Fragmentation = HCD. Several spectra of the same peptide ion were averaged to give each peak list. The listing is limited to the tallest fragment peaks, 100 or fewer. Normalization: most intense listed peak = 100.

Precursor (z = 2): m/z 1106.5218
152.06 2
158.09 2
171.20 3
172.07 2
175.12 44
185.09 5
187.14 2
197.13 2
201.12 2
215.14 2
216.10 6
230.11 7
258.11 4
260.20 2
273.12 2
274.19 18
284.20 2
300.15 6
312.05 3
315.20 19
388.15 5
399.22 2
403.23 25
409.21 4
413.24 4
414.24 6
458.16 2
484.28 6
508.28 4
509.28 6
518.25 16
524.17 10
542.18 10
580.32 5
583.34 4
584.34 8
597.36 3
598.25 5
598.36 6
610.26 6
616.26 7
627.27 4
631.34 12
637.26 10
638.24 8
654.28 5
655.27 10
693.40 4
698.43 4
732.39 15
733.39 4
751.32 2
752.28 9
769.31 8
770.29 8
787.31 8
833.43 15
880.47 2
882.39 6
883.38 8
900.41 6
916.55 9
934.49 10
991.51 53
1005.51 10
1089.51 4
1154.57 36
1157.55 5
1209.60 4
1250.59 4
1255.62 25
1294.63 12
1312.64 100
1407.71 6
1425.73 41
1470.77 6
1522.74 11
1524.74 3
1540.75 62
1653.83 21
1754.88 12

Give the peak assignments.
* 158.09 = y1-NH3
* 172.07 = b2
* 175.12 = y1
* 187.14 = int. TL-CO
* 197.13 = int. TL-H2O
* 215.14 = int. TL
* 216.10 = int. NT
* 273.12 = int. GNT
* 274.19 = y2
* 388.15 = int. S[Formyl]GNT
* 399.22 = int. LDLG
* 403.23 = y3
* 458.16 = b5
* 518.25 = y4
* 542.18 = b6-NH3
* 631.34 = y5
* 654.28 = b7-H2O
* 655.27 = b7-NH3
* 732.39 = y6
* 733.39 = y6 isotope
* 769.31 = b8-H2O
* 770.29 = b8-NH3
* 787.31 = b8
* 833.43 = y7
* 882.39 = b9-H2O
* 883.38 = b9-NH3
* 900.41 = b9
* 934.49 = y8
* 991.51 = y9
* 1154.57 = y10
* 1255.62 = y11
* 1294.63 = y12-H2O
* 1312.64 = y12
* 1407.71 = y13-H2O
* 1425.73 = y13
* 1522.74 = y14-H2O
* 1540.75 = y14
* 1653.83 = y15
* 1754.88 = y16

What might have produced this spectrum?
1) GNS[Formyl]GNTLDLGTYGTTTLDEVR 0.98

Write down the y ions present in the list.
y1, y2, y3, y4, y5, y6, y7, y8, y9, y10, y11, y12, y13, y14, y15 and y16.

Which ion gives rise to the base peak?
For m/z 1312.64, the assignment is y12: the last 12 residues (GTYGTTTLDEVR), charge 1+.